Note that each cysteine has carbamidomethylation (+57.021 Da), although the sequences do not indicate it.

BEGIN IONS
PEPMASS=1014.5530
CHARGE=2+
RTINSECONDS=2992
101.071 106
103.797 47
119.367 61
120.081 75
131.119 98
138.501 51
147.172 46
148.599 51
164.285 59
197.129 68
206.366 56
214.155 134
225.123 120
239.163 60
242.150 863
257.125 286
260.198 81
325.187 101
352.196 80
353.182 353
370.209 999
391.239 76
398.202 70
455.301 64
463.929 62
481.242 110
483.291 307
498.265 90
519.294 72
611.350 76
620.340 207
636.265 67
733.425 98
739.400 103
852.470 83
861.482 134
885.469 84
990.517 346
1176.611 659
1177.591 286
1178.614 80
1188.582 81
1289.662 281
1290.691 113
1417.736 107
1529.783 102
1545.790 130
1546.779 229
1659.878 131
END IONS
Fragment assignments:
* 260.20 = y2 +LK
* 391.24 = y3 +M
* 519.29 = y4 +Q
* 620.34 = y5 +T
* 733.43 = y6 +L
* 861.48 = y7 +Q
* 990.52 = y8 +E
* 1176.61 = y9 +W
* 1417.74 = y11 +QI
* 1545.79 = y12 +Q
* 242.15 = b2 +IQ
* 370.21 = b3 +Q
* 483.29 = b4 +I
* 611.35 = b5 +Q
* 739.40 = b6 +Q
* 885.47 = y14-NH3++
* 225.12 = b2-NH3
* 352.20 = b3-H2O
* 353.18 = b3-NH3
* 214.16 = a2
* 257.13 = internal QQ
* 498.27 = internal QQIQ
* 101.07 = immonium Q
Assignment: IQQIQQIWEQLTQMLK
Estimated probability: 99%
Mods: none | Intensity explained: 69% | Bond coverage: 13 of 15 | Protein's organism: Periplaneta americana | Observed mass: 2027.091 Da | Order not fixed by the main ion series: I1-Q2, L15-K16

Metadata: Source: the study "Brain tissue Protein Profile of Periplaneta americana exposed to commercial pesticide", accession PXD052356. The sample analysed here came from Periplaneta americana. Proteome of brain tissue from American cockroaches killed by exposure to a commercial pesticide (Laxman Rekha) was profiled to identify proteins expressed under pesticide stress. A single pooled brain lysate from treated insects was analysed. Sample details: material: brain tissue; treatment: commercial pesticide (Laxman Rekha). Proteins were proteolysed with trypsin. MS instrument: Q Exactive | fragmentation: HCD.